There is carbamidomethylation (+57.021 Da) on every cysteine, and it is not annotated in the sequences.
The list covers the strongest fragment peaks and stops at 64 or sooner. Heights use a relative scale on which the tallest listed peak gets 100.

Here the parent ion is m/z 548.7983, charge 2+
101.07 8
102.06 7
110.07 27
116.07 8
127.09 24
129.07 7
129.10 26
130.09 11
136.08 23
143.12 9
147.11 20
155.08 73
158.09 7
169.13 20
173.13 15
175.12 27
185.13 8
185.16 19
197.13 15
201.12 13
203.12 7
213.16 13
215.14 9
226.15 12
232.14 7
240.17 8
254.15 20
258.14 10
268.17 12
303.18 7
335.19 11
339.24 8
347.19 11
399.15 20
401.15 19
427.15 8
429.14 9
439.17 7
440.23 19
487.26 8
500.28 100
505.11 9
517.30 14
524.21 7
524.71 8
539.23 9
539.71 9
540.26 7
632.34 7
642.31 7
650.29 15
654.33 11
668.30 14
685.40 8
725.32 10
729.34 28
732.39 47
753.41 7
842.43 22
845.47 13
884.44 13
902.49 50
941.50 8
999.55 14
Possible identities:
* LVMVVDHQR - 0.85
Modified residues: none
Formula: C47H81N15O13S
Error: -3.5 ppm
Explained intensity: 15%
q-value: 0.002
Precursor neutral mass: 1095.582 Da
Identified fragments: {"imm Q": 101.07, "imm H": 110.07, "y1-NH3": 158.09, "y1": 175.12, "a2": 185.16, "b2": 213.16, "y2": 303.18, "y3": 440.23, "y5": 654.33, "y6": 753.41, "y7": 884.44}

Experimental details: The peptides come from proteins digested with trypsin. The spectra come from Q Exactive HF, and fragmentation was by HCD.